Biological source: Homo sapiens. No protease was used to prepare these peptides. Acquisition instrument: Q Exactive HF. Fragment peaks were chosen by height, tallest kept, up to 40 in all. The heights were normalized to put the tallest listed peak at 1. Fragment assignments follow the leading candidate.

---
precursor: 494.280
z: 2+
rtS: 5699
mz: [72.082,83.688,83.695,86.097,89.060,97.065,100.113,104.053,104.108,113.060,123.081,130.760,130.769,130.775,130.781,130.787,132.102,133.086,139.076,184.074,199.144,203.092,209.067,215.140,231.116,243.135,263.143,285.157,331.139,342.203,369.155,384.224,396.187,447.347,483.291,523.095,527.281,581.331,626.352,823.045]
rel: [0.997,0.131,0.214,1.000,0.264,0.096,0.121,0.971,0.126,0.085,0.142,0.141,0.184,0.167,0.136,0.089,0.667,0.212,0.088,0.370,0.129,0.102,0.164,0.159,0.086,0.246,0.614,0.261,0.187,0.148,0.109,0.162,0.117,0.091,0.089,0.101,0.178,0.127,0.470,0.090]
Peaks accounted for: Imm-L/I = 86.097; Imm-V = 72.082; Imm-M = 104.053; y(1) = 132.102; y(2) = 263.143; b(6) = 626.352; int. VGQ = 285.157; b(2) = 243.135; b(5) = 527.281; int. VGQV = 384.224; a(2) = 215.140; b(3) = 342.203; int. VV = 199.144; int. VM = 231.116
Putative peptide: LEVGQVVML
Assignment confidence: 0.99
Modified residues: none
Cleavages seen: 6 of 8
Source protein: E3 ubiquitin-protein ligase UHRF1 (UHRF1, Q96T88)
Protein positions: 217-225
Species: Homo sapiens
Precursor neutral mass: 986.545 Da
Residues whose order the peaks leave open: L1-E2, G4-Q5